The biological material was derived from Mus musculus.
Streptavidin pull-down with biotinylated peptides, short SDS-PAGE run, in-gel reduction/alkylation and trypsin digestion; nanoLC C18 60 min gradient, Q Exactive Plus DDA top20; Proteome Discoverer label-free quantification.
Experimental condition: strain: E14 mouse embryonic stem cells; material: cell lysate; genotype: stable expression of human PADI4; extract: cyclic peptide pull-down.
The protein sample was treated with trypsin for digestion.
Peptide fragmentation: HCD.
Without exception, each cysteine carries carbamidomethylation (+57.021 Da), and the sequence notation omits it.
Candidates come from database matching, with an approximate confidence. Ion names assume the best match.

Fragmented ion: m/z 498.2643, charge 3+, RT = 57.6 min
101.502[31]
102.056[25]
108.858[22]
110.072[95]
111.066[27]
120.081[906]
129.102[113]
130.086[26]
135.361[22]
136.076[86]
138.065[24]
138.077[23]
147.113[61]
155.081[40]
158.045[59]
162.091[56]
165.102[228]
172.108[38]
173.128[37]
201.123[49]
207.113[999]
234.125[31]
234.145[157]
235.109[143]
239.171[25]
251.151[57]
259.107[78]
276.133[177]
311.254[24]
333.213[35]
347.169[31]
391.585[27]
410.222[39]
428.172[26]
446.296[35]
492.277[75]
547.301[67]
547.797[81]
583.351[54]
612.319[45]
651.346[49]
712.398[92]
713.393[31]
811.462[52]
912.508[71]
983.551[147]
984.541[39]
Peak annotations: 147.113: y1+ +K, 234.145: y2+ +S, 333.213: y3+ +V, 446.296: y4+ +L, 583.351: y5+ +H, 712.398: y6+ +E, 811.462: y7+ +V, 912.508: y8+ +T, 983.551: y9+ +A, 492.277: y9++, 235.109: b2+ +SF, 129.102: y1-H2O+, 130.086: y1-NH3+, 547.301: y10-H2O++, 547.797: y10-NH3++, 207.113: a2+, 173.128: int(TV-CO), 201.123: int(TV), 251.151: int(HL), 276.133: int(FQ), 347.169: int(FQA), 102.056: imm. E, 110.072: imm. H, 120.081: imm. F
Peptide: SFFQATVEHLVSK
Confidence: 99%
Share of listed intensity explained: 77% | Order not shown by the fragments: S1-F2, F3-Q4